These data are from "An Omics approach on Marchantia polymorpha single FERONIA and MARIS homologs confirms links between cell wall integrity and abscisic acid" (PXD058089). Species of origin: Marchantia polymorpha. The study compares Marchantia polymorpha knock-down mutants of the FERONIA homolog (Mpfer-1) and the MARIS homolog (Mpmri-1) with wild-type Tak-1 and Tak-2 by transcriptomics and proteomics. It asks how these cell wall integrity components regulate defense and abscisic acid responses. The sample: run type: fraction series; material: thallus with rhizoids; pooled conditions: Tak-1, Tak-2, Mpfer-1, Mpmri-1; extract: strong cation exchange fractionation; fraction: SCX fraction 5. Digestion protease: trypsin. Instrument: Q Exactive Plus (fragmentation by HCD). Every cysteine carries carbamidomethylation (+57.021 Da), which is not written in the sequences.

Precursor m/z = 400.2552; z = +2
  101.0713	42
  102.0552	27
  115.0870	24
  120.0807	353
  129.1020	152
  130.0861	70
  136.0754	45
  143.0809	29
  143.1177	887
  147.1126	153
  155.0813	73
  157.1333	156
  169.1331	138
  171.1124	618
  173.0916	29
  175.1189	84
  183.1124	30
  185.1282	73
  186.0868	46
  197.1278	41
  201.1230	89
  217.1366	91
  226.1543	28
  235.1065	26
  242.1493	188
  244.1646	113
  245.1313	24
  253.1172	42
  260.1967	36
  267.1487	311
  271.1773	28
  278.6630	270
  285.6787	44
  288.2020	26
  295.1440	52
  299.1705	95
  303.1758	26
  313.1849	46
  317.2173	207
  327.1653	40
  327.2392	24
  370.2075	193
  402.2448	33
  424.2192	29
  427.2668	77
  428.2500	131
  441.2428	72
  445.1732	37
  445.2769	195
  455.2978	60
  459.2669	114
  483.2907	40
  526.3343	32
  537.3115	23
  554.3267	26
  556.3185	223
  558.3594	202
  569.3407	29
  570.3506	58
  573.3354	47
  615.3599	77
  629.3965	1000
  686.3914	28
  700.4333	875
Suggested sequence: VAAIQGIK - 85%
Formula: C36H66N10O10
Monoisotopic mass: 798.4963 Da
Share of listed intensity explained: 66%
Bond coverage: 7 of 7
Order taken from the database: none
Peak labels: 101.0713 -> imm Q; 115.0870 -> AA-CO internal; 129.1020 -> y1-H2O; 130.0861 -> y1-NH3; 143.0809 -> AA internal; 143.1177 -> a2; 147.1126 -> y1; 157.1333 -> AI-CO internal; 171.1124 -> b2; 185.1282 -> AI internal; 186.0868 -> QG internal; 242.1493 -> b3; 260.1967 -> y2; 299.1705 -> IQG internal; 313.1849 -> AIQ internal; 317.2173 -> y3; 370.2075 -> AIQG internal; 427.2668 -> y4-H2O; 428.2500 -> y4-NH3; 445.2769 -> y4; 455.2978 -> a5; 483.2907 -> b5; 558.3594 -> y5; 629.3965 -> y6; 700.4333 -> y7